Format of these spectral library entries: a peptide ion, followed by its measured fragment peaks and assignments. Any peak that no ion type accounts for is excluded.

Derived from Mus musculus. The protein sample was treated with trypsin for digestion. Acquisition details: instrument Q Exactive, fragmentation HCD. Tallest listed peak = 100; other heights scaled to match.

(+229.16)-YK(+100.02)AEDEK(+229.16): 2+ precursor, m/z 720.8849
230.170  100 "tag ion",
365.239  15 "a1",
376.276  24 "y1",
393.234  21 "b1",
505.319  49 "y2",
593.349  7 "a2",
620.345  13 "y3",
621.343  22 "b2",
692.380  6 "b3",
749.387  9 "y4",
820.426  16 "y5",
936.452  19 "b5",
1048.531  7 "y6"
Confidence in the match: 90%